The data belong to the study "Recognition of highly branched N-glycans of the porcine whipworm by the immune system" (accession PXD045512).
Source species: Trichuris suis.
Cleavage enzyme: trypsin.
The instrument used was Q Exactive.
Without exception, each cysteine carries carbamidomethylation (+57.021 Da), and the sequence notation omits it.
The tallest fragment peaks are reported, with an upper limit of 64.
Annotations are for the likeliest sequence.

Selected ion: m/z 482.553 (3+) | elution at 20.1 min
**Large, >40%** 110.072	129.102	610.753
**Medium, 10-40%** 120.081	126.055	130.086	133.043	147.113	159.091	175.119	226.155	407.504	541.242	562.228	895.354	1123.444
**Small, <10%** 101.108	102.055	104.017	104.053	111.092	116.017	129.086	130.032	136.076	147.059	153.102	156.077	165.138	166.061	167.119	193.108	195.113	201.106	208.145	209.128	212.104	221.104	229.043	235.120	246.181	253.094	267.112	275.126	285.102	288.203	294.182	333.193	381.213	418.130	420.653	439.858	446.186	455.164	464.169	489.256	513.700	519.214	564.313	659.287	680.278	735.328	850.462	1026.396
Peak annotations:
- y1-H2O, 129.10
- imm. H, 110.07
- y10^2+, 610.75
- y1-NH3, 130.09
- y1, 147.11
- y9^2+, 562.23
- y9, 1123.44
- y7, 895.35
- imm. C(cam), 133.04
- y4, 541.24
- imm. F, 120.08
- y10^3+, 407.50
- b2, 226.16
- internal PP, 195.11
- y8, 1026.40
- b2-H2O, 208.15
- y6, 735.33
- y2, 294.18
- y3, 381.21
- b3-H2O^2+, 153.10
- imm. M, 104.05
- internal PP-CO, 167.12
- y11^2+, 659.29
- a1, 101.11
- y11^3+, 439.86
- b2-NH3, 209.13
- y8^2+, 513.70
Ranked matches:
1. KPPPMCGHCSFK, probability 0.99
Elemental formula: C62H96N18O16S3; Intensity explained: 68%; Bonds covered: 10 of 11; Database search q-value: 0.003; Precursor neutral mass: 1444.637 Da